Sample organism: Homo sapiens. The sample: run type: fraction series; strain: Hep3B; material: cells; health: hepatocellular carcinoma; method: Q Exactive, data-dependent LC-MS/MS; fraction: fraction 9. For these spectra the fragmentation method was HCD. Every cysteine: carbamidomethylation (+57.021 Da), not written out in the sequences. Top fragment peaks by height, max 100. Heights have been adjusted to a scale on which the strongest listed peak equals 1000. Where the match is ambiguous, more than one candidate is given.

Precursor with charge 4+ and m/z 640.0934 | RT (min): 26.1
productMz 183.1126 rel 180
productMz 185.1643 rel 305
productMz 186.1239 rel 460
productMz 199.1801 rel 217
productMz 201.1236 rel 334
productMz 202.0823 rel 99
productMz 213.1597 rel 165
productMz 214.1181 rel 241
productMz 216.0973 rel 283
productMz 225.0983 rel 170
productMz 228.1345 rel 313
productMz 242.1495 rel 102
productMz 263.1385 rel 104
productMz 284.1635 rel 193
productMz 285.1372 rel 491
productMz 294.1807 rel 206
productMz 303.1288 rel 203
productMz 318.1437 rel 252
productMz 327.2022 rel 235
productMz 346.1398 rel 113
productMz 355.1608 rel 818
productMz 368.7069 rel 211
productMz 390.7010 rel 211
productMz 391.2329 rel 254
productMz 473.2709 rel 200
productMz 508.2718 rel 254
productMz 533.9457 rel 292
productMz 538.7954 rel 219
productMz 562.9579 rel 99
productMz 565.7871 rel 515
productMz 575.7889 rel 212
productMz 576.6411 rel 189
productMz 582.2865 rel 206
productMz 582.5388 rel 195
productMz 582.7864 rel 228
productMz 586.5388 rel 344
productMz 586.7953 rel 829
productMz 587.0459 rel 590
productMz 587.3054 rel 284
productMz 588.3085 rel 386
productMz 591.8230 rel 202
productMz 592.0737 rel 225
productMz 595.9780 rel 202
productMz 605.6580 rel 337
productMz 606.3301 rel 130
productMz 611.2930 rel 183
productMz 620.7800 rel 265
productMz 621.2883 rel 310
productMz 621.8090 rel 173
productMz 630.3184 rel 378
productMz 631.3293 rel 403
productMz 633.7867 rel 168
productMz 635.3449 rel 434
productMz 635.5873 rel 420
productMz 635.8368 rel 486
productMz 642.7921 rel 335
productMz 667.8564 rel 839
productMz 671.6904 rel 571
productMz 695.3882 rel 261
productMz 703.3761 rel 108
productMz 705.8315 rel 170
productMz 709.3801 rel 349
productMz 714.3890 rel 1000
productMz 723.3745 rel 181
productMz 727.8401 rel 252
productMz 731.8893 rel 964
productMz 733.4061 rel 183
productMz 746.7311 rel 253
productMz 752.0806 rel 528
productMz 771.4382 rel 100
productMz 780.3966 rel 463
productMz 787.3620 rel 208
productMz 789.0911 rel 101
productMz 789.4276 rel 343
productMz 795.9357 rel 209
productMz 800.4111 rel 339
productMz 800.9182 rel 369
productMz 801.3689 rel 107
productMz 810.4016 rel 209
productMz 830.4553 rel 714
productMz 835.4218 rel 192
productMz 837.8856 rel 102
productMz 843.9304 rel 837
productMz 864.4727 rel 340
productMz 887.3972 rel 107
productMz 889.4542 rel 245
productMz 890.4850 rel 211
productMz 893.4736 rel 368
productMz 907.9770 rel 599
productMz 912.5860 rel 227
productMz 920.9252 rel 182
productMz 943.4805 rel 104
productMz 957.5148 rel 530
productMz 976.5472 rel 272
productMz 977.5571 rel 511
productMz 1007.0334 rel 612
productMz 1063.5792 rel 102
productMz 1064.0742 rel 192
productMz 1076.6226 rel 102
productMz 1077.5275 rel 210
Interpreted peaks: y8++ 538.80 | y13++ 795.94 | y14++ 864.47 | y14+++ 576.64 | y15++ 907.98 | y15+++ 605.66 | y16++ 957.51 | y17++ 1007.03 | y17+++ 671.69 | y18+++ 695.39 | y19+++ 714.39 | y20+++ 752.08 | b3 303.13 | b16++ 789.43 | b11-NH3 1077.53 | b12-H2O++ 582.29 | b12-NH3++ 582.79 | b15-H2O++ 731.89 | prec-H2O++++ 635.34 | prec-NH3++++ 635.59 | internal GAV 228.13 | internal IGA 242.15 | internal GAVV 327.20 | prec-NH3++++ isotope 635.84
ID: SSQIGAVVSHQSSVIPDREYLRK via the M+1 peak (confidence 90%)
Chemical formula: C110H182N34O36
Share of listed intensity explained: 31%
Protein match: Pyridoxine-5'-phosphate oxidase (PNPO, Q9NVS9)
Protein positions: 164-186
Organism: Homo sapiens
Residues the ladder does not order: S1-Q3, Q11-I15, D17-K23